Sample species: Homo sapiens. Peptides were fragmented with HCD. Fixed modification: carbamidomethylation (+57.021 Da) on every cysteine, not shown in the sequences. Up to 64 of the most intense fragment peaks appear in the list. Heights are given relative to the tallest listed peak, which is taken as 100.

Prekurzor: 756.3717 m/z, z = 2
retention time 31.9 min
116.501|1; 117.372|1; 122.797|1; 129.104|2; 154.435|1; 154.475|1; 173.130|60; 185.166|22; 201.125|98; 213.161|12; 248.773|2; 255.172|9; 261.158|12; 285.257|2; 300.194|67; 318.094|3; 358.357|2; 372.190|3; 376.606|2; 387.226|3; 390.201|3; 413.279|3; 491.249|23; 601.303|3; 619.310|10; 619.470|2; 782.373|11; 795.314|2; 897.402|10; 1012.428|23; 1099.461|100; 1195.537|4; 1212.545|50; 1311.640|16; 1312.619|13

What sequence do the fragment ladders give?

At charge 2+, a precursor m/z of 756.3717 gives a neutral mass of 1510.729 Da.

The y ladder begins at 19.018 (water plus a proton) and is read from the C-terminus:
y2 261.158: +242.140 = possibly E + L/I, or K + N (order not shown)
y3 390.201: +129.043 = E
y4 491.249: +101.048 = T
y5 619.310: +128.061 = Q
y6 782.373: +163.063 = Y
y7 897.402: +115.029 = D
y8 1012.428: +115.026 = D
y9 1099.461: +87.033 = S
y10 1212.545: +113.084 = L/I
From the last y ion to the intact peptide (MH+): 299.19 = a gap of unknown composition

The b series goes from the N-terminus, and its starting value is a proton (1.007):
b2 201.125: +200.118 = possibly L/I + S, or T + V (order not shown)
b3 300.194: +99.069 = V
b4 413.279: +113.085 = L/I

So far the sequence reads [200.118]VLSDDYQTE[242.140], with masses in place of the unread parts. Read L as L or I.

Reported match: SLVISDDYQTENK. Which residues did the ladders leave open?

- SL: calculated 200.116, observed 200.118
- NK: calculated 242.138, observed 242.140
Its calculated mass is 1510.715 Da, and the precursor gives 1510.729.

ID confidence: 0.99
Peak identities:
m/z 261.158: y2+
m/z 390.201: y3+
m/z 491.249: y4+
m/z 619.310: y5+
m/z 782.373: y6+
m/z 897.402: y7+
m/z 1012.428: y8+
m/z 1099.461: y9+
m/z 1212.545: y10+
m/z 201.125: b2+
m/z 300.194: b3+
m/z 413.279: b4+
m/z 129.104: y1-H2O+
m/z 372.190: y3-H2O+
m/z 601.303: y5-H2O+
m/z 173.130: a2+
m/z 185.166: internal LV-CO
m/z 213.161: internal LV
m/z 318.094: internal SDD